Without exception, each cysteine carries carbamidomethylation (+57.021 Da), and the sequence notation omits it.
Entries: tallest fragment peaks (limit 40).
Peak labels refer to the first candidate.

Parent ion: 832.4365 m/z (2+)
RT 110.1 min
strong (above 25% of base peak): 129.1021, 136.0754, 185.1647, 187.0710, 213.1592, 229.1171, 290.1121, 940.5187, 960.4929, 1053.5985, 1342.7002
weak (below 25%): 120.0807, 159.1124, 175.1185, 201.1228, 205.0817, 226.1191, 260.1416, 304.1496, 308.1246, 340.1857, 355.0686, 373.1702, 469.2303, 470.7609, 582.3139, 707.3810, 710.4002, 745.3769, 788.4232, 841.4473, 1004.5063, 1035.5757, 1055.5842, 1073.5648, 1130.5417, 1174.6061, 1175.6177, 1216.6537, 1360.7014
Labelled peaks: 205.08 (y2 +EG); 304.15 (y3 +V); 213.16 (b2 +VI); 940.52 (b8); 470.76 (b8++); 1053.60 (b9 +L); 1216.65 (b10 +Y); 187.07 (y2-H2O); 373.17 (y4-H2O); 1342.70 (b12-H2O); 185.16 (a2); 201.12 (int(VE-CO)); 229.12 (int(VE)); 260.14 (int(MK)); 290.11 (int(YGS-H2O)); 308.12 (int(YGS)); 340.19 (int(PLE)); 469.23 (int(PLEE)); 582.31 (int(PLEEL)); 745.38 (int(PLEELY)); 136.08 (Imm-Y)
First choice: VIMKPLEELYGSVEG, probability 0.90
Modified residues: none | Chemical formula: C75H122N16O24S | Calculated monoisotopic mass: 1662.8539 Da | Error: +2.8 ppm | Cleavages seen: 6 of 14 | Source protein: UPF0342 protein BATR1942_02520 (BATR1942_02520, A0ABM5LU63) | Protein positions: 103-117 | Residues the ladder does not order: V1-I2, M3-E8, G11-S12, E14-G15

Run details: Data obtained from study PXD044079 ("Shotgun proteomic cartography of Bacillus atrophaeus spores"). Source organism: Bacillus atrophaeus ATCC 9372. Sample conditions: strain: ATCC 9372; material: spores; extract: SDS-PAGE single band, trypsin digest. The digestion used trypsin. The spectra were recorded on Q Exactive HF.